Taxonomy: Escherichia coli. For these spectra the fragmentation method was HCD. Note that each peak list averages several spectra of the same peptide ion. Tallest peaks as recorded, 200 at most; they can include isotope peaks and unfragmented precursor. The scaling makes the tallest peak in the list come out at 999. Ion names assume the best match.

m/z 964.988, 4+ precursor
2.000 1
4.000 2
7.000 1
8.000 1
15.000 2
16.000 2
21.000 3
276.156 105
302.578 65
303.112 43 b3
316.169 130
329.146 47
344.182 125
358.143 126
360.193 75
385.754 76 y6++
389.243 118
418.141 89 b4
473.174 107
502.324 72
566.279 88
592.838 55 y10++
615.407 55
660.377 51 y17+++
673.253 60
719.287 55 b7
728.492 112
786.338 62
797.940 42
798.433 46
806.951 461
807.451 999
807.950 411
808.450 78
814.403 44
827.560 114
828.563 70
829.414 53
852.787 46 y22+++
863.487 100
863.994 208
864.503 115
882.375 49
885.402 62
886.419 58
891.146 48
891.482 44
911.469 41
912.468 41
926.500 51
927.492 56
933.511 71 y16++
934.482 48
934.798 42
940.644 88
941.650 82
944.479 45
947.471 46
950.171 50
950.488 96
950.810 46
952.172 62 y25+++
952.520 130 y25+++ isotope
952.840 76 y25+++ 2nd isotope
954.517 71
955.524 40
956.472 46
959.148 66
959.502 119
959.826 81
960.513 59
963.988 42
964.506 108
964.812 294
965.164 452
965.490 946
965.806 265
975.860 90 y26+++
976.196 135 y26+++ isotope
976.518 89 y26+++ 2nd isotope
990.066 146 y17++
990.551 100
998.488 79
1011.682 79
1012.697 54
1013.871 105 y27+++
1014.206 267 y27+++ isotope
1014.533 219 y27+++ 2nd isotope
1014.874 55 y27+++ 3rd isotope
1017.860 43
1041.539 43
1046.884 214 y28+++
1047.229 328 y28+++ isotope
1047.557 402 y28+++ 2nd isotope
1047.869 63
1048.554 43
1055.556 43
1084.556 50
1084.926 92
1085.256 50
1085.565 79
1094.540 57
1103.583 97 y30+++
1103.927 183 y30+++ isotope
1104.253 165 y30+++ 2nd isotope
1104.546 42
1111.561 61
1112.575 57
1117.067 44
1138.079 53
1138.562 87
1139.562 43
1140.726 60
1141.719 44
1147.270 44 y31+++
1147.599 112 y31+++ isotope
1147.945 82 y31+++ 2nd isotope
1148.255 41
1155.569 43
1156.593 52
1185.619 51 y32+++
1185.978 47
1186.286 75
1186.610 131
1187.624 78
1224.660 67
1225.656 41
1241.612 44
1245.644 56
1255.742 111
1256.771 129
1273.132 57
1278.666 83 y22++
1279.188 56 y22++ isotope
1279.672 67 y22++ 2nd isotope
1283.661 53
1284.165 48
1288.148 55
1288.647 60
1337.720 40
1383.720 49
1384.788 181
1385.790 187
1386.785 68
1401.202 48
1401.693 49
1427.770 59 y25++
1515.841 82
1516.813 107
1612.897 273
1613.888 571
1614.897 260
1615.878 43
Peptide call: NGMDMGIVNAGQLAIYDDLPAELRDAVEDVILNRR
Estimated confidence: 0.90
Not ruled out: -
Modifications: none; Molecular formula: C164H270N48O55S2; Theoretical neutral mass: 3855.9248 Da; Intensity explained: 24%; Residues whose order the peaks leave open: N1-M3, G6-I7, G11-L13, A14-D18, P20-D25, A26-D29, V30-R35